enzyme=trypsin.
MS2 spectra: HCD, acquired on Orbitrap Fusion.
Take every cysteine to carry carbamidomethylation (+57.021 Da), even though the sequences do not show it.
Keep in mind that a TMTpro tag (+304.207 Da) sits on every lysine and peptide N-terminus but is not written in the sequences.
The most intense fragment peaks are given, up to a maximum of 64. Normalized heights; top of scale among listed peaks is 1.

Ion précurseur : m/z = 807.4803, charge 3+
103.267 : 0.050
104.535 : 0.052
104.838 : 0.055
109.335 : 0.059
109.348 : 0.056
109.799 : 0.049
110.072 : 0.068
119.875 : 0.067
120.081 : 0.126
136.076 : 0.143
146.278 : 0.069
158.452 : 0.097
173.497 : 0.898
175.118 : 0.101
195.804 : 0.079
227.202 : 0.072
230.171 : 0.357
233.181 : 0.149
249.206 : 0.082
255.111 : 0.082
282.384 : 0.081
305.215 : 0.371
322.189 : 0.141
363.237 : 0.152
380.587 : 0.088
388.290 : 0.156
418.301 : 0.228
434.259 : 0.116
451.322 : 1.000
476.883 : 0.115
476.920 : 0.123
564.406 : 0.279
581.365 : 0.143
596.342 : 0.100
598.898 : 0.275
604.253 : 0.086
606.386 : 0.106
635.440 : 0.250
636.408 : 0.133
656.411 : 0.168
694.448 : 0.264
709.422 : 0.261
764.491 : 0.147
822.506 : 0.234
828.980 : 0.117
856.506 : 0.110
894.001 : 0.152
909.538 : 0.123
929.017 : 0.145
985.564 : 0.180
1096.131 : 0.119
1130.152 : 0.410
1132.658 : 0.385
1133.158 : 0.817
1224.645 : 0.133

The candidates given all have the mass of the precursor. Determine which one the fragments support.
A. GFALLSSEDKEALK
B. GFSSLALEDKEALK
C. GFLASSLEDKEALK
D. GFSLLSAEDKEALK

Choice D, GFSLLSAEDKEALK.

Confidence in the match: confident
Interpreted peaks: y1 = 451.322, y2 = 564.406, y3 = 635.440, y4 = 764.491, y5 2+ = 598.898, y6 2+ = 656.411, y10 2+ = 856.506, b3 = 596.342, b4 = 709.422, b5 = 822.506, b6 = 909.538, b9 = 1224.645, b10 2+ = 828.980, b12 2+ = 929.017, b13 2+ = 985.564, Imm-F = 120.081, whole tag = 305.215